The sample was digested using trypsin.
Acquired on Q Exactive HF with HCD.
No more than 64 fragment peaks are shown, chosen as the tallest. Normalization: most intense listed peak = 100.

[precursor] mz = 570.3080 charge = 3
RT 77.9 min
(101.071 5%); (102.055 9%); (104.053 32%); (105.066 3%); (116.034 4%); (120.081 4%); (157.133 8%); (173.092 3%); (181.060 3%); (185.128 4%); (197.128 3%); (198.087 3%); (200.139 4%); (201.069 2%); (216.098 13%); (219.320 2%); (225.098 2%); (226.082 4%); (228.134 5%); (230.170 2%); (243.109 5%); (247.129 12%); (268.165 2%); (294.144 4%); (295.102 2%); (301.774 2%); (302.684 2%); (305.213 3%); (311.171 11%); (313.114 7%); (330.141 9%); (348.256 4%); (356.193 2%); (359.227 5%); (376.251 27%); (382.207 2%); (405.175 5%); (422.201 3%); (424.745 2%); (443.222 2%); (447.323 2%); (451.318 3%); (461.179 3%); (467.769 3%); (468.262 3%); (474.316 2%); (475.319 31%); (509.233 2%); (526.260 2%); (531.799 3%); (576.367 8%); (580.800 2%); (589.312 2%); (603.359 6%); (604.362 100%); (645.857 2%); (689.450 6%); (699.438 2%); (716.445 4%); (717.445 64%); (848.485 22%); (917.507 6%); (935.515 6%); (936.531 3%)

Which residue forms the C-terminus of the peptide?
D (aspartate).

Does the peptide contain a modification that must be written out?
Yes, report a TMTpro tag on the N-terminus.

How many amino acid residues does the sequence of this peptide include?
Number of residues: 13.

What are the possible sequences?
[TMTpro]-AVEIMSQNLTALD
Certainty: 0.99

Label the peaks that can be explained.
ion	m/z
immonium Q	101.071
immonium E	102.055
immonium M	104.053
y1-H2O	116.034
int. AL-CO	157.133
int. TA	173.092
int. AL	185.128
int. SQ-H2O	198.087
int. NL-CO	200.139
int. SQ	216.098
int. NL	228.134
int. QN	243.109
y2	247.129
intact tag	305.213
int. SQN	330.141
a1	348.256
int. QNL	356.193
b1	376.251
int. SQNL	443.222
a2	447.323
int. MSQN	461.179
b2	475.319
a3	576.367
b3	604.362
a4	689.450
b4-H2O	699.438
b4	717.445
b5	848.485
b6-H2O	917.507
b6	935.515